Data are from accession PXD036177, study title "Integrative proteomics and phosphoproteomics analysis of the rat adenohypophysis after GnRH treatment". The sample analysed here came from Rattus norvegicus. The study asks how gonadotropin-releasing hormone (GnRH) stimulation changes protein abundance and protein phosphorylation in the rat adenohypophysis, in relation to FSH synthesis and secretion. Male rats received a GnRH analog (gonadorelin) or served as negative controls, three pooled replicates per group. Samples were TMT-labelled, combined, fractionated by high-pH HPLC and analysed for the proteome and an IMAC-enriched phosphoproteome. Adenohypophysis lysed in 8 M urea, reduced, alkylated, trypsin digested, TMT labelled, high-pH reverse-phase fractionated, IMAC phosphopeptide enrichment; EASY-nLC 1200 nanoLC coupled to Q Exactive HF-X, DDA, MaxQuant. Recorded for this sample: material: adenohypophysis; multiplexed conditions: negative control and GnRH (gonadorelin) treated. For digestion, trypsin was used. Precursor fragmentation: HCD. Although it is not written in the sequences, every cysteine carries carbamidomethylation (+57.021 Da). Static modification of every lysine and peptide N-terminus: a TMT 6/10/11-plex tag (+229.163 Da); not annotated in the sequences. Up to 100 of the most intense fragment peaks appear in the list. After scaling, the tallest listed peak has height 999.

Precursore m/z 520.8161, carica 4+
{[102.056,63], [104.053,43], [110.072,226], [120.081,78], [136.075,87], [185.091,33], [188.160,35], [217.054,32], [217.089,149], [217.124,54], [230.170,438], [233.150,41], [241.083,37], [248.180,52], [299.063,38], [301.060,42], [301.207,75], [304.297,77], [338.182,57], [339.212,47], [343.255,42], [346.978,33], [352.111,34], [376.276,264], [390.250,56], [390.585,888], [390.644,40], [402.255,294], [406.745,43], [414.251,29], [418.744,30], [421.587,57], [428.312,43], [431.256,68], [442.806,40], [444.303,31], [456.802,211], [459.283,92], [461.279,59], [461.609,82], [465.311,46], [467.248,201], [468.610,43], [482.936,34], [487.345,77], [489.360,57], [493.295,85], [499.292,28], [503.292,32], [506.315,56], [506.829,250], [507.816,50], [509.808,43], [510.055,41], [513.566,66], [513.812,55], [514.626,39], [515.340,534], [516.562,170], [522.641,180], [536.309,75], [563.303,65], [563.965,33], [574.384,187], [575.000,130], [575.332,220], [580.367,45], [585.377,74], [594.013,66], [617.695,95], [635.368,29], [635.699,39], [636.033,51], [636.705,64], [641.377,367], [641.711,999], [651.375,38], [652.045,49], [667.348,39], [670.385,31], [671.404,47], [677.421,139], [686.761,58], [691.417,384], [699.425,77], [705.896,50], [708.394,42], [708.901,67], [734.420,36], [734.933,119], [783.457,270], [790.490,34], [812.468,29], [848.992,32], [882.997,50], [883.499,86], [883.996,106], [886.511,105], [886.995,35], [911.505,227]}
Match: unassigned